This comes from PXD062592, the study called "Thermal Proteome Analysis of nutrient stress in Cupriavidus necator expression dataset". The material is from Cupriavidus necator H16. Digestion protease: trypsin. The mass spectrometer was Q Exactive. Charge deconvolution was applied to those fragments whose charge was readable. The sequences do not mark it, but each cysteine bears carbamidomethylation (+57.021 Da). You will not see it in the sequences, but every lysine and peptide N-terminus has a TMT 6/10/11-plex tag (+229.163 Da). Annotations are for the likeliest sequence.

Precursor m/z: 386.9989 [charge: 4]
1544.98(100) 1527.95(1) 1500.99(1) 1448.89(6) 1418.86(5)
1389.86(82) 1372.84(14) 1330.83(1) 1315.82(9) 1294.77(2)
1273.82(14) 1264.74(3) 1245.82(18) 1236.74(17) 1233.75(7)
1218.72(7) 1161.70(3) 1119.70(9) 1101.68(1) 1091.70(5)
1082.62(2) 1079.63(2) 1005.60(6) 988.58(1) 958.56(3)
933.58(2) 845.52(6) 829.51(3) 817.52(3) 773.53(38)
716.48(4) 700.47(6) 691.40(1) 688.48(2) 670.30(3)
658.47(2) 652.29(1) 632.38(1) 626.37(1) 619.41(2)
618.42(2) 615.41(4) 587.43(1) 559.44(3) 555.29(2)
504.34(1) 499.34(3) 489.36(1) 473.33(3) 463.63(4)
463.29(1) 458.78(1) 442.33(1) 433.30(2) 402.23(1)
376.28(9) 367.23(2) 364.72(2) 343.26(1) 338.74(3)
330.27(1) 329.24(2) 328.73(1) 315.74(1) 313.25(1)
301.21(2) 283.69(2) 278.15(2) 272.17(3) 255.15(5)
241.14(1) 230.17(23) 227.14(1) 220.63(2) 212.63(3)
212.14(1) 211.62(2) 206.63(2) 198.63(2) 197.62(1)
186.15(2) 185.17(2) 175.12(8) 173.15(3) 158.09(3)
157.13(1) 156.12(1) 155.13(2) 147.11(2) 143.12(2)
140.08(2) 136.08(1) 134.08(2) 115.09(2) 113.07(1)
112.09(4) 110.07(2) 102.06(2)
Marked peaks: y_1 = 175.12, y_2 = 272.17, y_4 = 700.47, y_5 = 829.51, y_6 = 958.56, b_1 = 587.43, b_2 = 716.48, b_3 = 845.52, b_4++ = 458.78, b_5 = 1273.82, y_1-NH3 = 158.09, y_2-NH3 = 255.15, a_1 = 559.44, a_2 = 688.48, a_3 = 817.52, a_5 = 1245.82, precursor = 1544.98, imm(E) = 102.06, imm(R-NH3) = 112.09, intact tag = 230.17
Best match: KEEAKPR 0.90
Chemical formula: C60[13C]12H124N15[15N]3O18
Calculated mass: 1543.9655 Da
Explained intensity: 39%
Backbone bonds with an ion: 6 of 6
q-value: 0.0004
Protein match: Ribonuclease E (cafA2, Q0K8K8)
Precursor neutral mass: 1543.966 Da